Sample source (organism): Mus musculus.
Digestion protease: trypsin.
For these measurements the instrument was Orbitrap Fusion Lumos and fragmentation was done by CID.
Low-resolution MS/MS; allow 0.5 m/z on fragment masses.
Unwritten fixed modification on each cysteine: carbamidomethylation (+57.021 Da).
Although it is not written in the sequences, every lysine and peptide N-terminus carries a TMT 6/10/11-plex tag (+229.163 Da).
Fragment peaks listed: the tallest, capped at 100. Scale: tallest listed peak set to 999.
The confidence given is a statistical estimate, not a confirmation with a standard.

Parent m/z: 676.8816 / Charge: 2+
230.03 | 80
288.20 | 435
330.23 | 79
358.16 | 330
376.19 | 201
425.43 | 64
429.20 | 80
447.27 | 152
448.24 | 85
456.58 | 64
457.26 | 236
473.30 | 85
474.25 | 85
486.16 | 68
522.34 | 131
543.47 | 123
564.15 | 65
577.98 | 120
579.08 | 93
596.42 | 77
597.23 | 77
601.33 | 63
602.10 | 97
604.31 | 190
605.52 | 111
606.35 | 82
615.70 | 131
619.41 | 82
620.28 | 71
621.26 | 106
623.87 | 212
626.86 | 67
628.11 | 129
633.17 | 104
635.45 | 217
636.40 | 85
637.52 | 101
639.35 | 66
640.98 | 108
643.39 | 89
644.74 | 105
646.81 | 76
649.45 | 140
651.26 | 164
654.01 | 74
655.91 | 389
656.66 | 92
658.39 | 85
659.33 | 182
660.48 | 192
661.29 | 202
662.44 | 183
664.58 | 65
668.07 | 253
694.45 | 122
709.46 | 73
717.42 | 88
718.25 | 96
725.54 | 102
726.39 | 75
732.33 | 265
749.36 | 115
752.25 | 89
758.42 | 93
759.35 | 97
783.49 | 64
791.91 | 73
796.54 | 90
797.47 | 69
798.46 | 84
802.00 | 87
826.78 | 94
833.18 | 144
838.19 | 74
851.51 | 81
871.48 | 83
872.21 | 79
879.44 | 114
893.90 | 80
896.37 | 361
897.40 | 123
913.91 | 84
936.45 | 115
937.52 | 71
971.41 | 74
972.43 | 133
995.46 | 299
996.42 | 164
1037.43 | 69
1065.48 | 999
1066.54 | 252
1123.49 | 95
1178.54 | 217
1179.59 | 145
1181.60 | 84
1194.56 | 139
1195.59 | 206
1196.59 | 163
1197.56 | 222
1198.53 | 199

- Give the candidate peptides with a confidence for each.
  QVFGAFGEIR [99%]

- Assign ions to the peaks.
  288.20 (y2), 330.23 (a1), 358.16 (b1), 429.20 (a2), 457.26 (b2), 604.31 (b3), 621.26 (y5), 643.39 (b4-H2O), 661.29 (b4), 668.07 (precursor-H2O^2), 732.33 (b5), 749.36 (y7), 879.44 (b6), 896.37 (y8), 897.40 (y8 13C), 936.45 (b7), 937.52 (b7 13C), 995.46 (y9), 996.42 (y9 13C), 1037.43 (a8), 1065.48 (b8), 1066.54 (b8 13C), 1178.54 (b9), 1179.59 (b9 13C)

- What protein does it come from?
  A-kinase anchoring protein 17A (Akap17a, A0AAA9WW07), residues 232 to 241.

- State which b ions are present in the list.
  b1, b2, b3, b4, b5, b6, b7, b8 and b9.

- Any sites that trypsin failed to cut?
  Zero.

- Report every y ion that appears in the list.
  y2, y5, y7, y8 and y9.